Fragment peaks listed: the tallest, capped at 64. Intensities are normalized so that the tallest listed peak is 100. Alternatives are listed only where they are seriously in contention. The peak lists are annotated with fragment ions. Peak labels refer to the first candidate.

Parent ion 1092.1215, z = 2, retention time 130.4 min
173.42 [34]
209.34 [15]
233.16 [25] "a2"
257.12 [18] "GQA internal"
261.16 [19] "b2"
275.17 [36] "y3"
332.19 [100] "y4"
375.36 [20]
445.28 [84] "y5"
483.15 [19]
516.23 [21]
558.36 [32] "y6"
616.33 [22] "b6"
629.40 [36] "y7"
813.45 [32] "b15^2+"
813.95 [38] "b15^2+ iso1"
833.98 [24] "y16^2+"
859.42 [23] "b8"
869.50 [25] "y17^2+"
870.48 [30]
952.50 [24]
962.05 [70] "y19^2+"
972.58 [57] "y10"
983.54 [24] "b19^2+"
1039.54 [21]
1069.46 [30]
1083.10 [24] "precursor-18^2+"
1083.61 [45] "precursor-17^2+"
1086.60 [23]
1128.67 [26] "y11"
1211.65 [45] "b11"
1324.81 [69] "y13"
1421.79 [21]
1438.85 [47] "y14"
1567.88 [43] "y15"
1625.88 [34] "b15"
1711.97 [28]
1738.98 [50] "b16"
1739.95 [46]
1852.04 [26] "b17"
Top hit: FLGQAVENPVRPFVAILGGAK (99%)
Precursor error: +1.0 ppm
Explained intensity: 76%
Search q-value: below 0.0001
Neutral mass: 2182.228 Da
Order not shown by the fragments: F1-L2, G3-Q4, P9-V10, P12-V14, A20-K21

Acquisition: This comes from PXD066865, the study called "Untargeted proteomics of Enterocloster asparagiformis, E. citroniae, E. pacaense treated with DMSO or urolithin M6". Experimental condition: material: cell lysate; treatment: vehicle (DMSO); time: 4 h. The protease here was trypsin. Instrument for these spectra: Orbitrap Fusion.